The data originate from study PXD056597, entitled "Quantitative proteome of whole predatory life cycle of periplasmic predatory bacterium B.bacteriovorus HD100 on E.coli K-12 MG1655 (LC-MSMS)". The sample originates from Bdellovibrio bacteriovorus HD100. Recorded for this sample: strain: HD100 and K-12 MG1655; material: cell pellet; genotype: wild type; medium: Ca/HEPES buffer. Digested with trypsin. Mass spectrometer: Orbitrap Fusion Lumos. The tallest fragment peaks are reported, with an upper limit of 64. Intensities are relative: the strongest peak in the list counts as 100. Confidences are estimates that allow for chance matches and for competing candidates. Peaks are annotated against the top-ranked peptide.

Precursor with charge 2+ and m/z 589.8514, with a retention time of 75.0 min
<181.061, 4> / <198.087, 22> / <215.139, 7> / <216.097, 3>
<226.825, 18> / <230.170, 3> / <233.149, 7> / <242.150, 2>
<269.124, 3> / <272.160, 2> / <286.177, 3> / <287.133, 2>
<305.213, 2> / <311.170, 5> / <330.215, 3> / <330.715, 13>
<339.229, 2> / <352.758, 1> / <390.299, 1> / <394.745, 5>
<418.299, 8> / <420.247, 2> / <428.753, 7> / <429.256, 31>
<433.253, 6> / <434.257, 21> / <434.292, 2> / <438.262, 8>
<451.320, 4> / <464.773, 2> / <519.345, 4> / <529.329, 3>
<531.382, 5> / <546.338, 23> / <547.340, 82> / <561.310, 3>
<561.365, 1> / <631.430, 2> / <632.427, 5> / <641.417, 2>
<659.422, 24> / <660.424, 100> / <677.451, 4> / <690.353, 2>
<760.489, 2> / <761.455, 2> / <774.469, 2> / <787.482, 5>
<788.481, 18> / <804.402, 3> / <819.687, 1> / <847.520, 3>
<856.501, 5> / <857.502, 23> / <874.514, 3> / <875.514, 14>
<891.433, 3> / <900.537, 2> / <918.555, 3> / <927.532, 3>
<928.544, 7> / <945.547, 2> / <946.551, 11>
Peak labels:
y2 233.149
b1 434.257
b2 547.340
b3 660.424
b4 788.481
b5 875.514
b6 946.551
y2-H2O 215.139
y3-H2O 286.177
b2-H2O 529.329
b5-H2O 857.502
b6-H2O 928.544
a2 519.345
a3 632.427
a4 760.489
a5 847.520
a6 918.555
int. QS-H2O 198.087
int. QS 216.097
int. LQ 242.150
int. QSA-H2O 269.124
int. SAL 272.160
int. QSA 287.133
cleaved tag 305.213
Leading candidate: (+304.21)-ELLQSALT
Probability: 0.98
Error: +0.3 ppm
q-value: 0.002
Order not shown by the fragments: L7-T8
Likely co-fragmented peptide: (+304.21)-LLENTSNESWLR [z=3] - b2 531.382, y4 561.310, y5 690.353, b4 774.469, y6 804.402, y7 891.433